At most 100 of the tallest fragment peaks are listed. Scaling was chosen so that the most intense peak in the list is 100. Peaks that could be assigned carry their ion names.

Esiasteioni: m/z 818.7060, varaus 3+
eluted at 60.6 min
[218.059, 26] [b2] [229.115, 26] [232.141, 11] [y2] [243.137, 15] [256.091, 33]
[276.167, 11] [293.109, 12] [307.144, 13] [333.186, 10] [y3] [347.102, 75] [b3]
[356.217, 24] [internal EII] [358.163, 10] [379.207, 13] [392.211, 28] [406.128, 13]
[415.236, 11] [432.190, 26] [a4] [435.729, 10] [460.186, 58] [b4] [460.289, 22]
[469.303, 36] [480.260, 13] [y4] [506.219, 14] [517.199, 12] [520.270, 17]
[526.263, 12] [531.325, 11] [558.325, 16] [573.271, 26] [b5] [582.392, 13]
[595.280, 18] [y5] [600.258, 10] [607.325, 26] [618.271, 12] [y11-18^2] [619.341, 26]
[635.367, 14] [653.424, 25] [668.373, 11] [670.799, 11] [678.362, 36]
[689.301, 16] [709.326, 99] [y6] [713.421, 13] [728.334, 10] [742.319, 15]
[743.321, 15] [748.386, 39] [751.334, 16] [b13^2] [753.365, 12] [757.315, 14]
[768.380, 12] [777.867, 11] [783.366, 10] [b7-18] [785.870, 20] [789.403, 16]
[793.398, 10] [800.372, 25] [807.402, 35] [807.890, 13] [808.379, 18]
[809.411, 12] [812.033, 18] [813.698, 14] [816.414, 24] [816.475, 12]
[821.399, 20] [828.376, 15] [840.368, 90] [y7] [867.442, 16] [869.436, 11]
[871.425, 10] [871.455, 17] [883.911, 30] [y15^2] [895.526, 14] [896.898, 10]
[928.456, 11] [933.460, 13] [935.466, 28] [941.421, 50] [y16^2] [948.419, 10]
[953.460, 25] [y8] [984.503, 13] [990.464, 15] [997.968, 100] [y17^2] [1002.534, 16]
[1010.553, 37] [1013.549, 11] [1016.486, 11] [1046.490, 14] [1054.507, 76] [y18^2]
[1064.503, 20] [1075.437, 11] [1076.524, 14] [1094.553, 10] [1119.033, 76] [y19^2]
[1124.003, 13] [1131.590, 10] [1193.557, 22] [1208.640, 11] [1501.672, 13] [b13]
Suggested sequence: GC(+57.02)EIIDIRDEEGNLMNDFTGR (prob. 0.99)
PTMs: carbamidomethylation on C2 | Calculated mass: 2453.0951 Da | Precursor mass error: +0.4 ppm | Cleavages seen: 12 of 20 | Residues the ladder does not order: G1-C2, I7-N13, G20-R21

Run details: Material from Arabidopsis thaliana was analysed. The sample was digested using trypsin. Note that the instrument was maXis.